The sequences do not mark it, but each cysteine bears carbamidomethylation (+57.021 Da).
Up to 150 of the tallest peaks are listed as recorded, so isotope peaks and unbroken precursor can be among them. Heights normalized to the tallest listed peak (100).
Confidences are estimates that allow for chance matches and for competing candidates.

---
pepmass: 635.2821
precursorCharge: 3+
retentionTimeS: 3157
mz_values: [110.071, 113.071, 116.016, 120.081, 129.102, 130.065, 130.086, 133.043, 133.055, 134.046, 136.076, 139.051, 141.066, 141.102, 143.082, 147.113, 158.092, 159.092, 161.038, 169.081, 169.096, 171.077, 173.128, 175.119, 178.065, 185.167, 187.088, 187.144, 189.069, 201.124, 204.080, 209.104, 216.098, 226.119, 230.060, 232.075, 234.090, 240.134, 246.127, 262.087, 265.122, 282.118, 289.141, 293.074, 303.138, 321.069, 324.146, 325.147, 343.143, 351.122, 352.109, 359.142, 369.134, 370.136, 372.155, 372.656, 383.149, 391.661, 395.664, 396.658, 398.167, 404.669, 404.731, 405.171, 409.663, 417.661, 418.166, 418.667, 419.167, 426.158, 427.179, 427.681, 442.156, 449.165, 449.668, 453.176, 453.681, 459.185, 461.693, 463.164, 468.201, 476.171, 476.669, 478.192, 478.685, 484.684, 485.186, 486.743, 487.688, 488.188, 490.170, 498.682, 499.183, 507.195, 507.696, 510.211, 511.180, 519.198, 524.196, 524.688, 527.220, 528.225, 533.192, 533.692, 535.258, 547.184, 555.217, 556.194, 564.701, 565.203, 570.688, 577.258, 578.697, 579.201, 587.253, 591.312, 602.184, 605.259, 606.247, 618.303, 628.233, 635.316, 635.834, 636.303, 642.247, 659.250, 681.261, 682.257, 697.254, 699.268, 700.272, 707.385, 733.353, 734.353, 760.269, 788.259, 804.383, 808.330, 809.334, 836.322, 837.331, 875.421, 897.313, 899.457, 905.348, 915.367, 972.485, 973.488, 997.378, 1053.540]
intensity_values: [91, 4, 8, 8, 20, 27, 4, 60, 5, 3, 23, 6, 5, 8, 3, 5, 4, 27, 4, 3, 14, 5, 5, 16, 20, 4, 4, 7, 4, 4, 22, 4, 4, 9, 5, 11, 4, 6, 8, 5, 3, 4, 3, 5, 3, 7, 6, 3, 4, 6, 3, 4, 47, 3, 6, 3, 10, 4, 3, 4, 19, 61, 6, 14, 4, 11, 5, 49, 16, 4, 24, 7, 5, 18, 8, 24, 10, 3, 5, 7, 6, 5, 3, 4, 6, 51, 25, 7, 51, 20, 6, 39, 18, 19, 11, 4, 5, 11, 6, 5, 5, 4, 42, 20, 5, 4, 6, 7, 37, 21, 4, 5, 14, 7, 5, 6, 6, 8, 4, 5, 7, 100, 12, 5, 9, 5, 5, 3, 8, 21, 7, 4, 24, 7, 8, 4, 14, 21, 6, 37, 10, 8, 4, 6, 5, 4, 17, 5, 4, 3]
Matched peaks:
y1: 147.11
y4: 535.26
y6: 733.35
y7: 804.38
y8: 875.42
y9: 972.49
y9²⁺: 486.74
b2: 262.09
b3: 359.14
b6: 659.25
y1-H2O: 129.10
y1-NH3: 130.09
y5-H2O: 618.30
a1: 133.04
a2: 234.09
imm W: 159.09
a1 iso1: 134.05
y6 iso1: 734.35
y9 iso1: 973.49
Top candidate: CTPQGDWSPAAPTCEVK (90%)
PTMs: only the fixed ones
Calculated mass: 1902.8240 Da
Explained intensity: 13%
Bonds covered: 9 of 16
Precursor neutral mass: 1902.824 Da
Order not shown by the fragments: C1-T2, Q4-D6, W7-S8, P12-T13, C14-V16

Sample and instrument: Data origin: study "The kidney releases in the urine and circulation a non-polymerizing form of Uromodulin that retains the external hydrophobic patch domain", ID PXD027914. The sample is from Homo sapiens. Recorded for this sample: material: urine; method: Orbitrap Exploris 480, FAIMS 3 compensation voltages, 180 min gradient. Enzymatic digestion was performed using trypsin. The data were collected using HCD fragmentation.